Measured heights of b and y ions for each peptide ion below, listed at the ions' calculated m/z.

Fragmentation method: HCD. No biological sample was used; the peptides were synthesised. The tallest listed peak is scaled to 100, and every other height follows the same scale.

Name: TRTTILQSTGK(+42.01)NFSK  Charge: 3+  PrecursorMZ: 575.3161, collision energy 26
147.113|7 y1
234.145|8 y2
287.171|3 b5++
343.713|17 b6++
361.695|4 y6++
381.213|5 y3
407.743|14 b7++
412.219|13 y7++
451.259|6 b8++
455.735|7 y8++
460.251|10 b4
495.256|11 y4
519.764|8 y9++
573.336|100 b5
576.306|1 y10++
665.362|10 y5
672.367|1 b12++
686.420|71 b6
722.383|57 y6
745.902|3 b13++
814.478|28 b7
823.431|32 y7
901.510|8 b8
910.463|71 y8
1038.521|12 y9
1151.605|1 y10

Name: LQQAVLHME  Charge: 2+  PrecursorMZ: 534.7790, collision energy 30
148.060|3 y1
242.150|100 b2
279.101|15 y2
350.178|3 y6++
370.208|15 b3
395.732|7 b7++
414.208|4 y7++
416.160|66 y3
441.246|6 b4
478.237|12 y8++
529.244|46 y4
628.312|27 y5
699.349|48 y6
790.457|3 b7
827.408|67 y7
955.467|5 y8

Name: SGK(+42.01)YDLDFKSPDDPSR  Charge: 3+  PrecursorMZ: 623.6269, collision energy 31
145.061|8 b2
175.119|6 y1
315.166|86 b3
343.659|12 y6++
359.204|100 y3
387.175|4 y7++
451.222|8 y8++
474.231|21 y4
478.230|5 b4
524.757|15 y9++
582.270|10 y10++
589.258|7 y5
593.257|3 b5
638.812|19 y11++
686.310|61 y6
696.326|38 y12++
706.341|7 b6
773.342|76 y7
777.857|82 y13++
821.368|4 b7
862.910|9 y14++
891.421|6 y15++
901.437|20 y8
968.436|2 b8
1048.506|12 y9
1163.533|7 y10
1183.563|2 b10
1276.617|2 y11